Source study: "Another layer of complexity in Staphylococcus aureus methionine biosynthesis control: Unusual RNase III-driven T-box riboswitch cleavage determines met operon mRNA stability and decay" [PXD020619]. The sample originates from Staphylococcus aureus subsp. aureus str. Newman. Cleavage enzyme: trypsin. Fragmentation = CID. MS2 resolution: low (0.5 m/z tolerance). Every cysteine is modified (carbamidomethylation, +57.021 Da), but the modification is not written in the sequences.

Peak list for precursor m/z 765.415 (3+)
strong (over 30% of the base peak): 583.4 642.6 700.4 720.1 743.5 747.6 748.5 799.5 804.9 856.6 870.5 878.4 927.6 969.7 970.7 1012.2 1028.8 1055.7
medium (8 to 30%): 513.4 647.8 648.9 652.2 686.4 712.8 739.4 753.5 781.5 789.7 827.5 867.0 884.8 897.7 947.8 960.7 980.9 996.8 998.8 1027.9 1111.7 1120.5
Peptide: GVTVEEAIAQLQQAITEQLSR[Label:13C(6)15N(4)] [near certain]
Modified residues: a heavy SILAC label on R21
Monoisotopic mass: 2293.2153 Da
Share of listed intensity explained: 58%
Bond coverage: 13 of 20
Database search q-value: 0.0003
Protein match: Cyclic-di-AMP phosphodiesterase (NWMN_0013, A0A0H3K601)
Residues: 631-651
Measured neutral mass: 2293.223 Da
Stretches of unproven order: G1-V4, E5-A7, Q18-L19, S20-R21
Peaks accounted for:
mz,ion
513.4,y4
642.6,y5
648.9,y11(2+)
686.4,b7
720.1,b14(2+)
743.5,y6
748.5,y13(2+)
781.5,b8-18
799.5,b8
804.9,y14(2+)
856.6,y7
870.5,b9
927.6,y8
960.7,y17-18(2+)
969.7,y17(2+)
998.8,b10
1012.2,b19(2+)
1055.7,y9
1111.7,b11